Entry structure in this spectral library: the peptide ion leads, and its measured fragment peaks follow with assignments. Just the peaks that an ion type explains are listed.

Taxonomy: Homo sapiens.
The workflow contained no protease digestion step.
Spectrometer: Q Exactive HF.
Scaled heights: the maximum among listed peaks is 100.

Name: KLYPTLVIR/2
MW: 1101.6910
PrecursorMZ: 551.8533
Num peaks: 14
136.0762 5 immonium Y
175.1196 2 y1
224.1765 3 b2-H2O
225.1605 4 b2-NH3
242.1871 6 b2
377.2560 4 a3
387.2406 6 b3-H2O
388.2246 3 b3-NH3
405.2511 13 b3
601.4053 3 y5
698.4586 91 y6
861.5220 89 y7
974.6063 44 y8
1102.7018 100 precursor
Certainty: 99%

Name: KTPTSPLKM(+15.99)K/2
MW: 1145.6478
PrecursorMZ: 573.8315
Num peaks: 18
129.1026 29 y1-H2O
147.1132 1 y1
212.1401 3 b2-H2O
230.1506 6 b2
294.1490 2 y2
624.3736 1 int(PTSPLK)
632.3817 5 y5
719.4138 3 y6
820.4615 3 y7
835.5068 1 b8-H2O
853.5168 22 b8
899.5036 4 y8-H2O
917.5148 74 y8
936.5543 2 b9-CH4SO
954.5644 5 y9-CH4SO
1000.5519 8 b9
1018.5628 19 y9
1146.6600 100 precursor
Certainty: 99%

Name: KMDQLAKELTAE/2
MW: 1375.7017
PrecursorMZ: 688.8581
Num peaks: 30
148.0609 3 y1
173.0927 3 int(TA)
219.0984 5 y2
260.1436 2 b2
320.1464 3 y3
375.1712 4 b3
433.2310 1 y4
472.2781 2 int(KELT)
486.2032 1 b4-NH3
599.2881 1 b5-NH3
616.3142 4 b5
679.8558 3 precursor-H2O²⁺
761.4070 6 y7
815.4474 4 b7
874.4913 3 y8
916.4983 2 a8
926.4802 4 b8-H2O
944.4904 7 b8
1002.5492 3 y9
1029.5809 3 a9
1057.5747 14 b9
1117.5770 8 y10
1130.6272 4 a10
1140.6132 4 b10-H2O
1158.6228 9 b10
1201.6650 5 a11
1211.6478 5 b11-H2O
1229.6597 10 b11
1248.6176 6 y11
1376.7136 100 precursor
Certainty: 99%

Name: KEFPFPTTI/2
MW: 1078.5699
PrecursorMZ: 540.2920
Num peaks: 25
120.0812 8 immonium F
132.1024 22 y1
181.0978 7 int(PT-H2O)
199.1084 6 int(PT)
215.1399 11 y2-H2O
233.1504 47 y2
240.1350 7 b2-H2O
245.1293 9 int(FP)
387.2042 7 b3-H2O
405.2147 24 b3
413.2410 9 y4-H2O
431.2514 36 y4
502.2678 11 b4
578.3206 5 y5
621.3419 11 a5
631.3262 7 b5-H2O
649.3367 100 b5
675.3740 10 y6
746.3900 11 b6
819.4432 7 a7
829.4274 67 b7-H2O
847.4376 52 b7
920.4904 5 a8
930.4749 41 b8-H2O
948.4854 43 b8
Certainty: 99%

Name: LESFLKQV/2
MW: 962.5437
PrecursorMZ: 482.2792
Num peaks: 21
102.0553 15 immonium E
120.0812 26 immonium F
207.1136 14 int(SF-CO)
215.1399 100 a2
229.1192 9 y2-NH3
235.1086 18 int(SF)
242.1871 25 int(LK)
243.1348 66 b2
246.1457 11 y2
330.1672 9 b3
348.1931 16 int(SFL)
374.2414 33 y3
476.2887 11 int(SFLK)
477.2364 10 b4
487.3260 19 y4
634.3953 16 y5
704.4019 20 y6-NH3
721.4277 87 y6
832.4612 12 y7-H2O
846.4757 13 b7
850.4705 32 y7
Certainty: 99%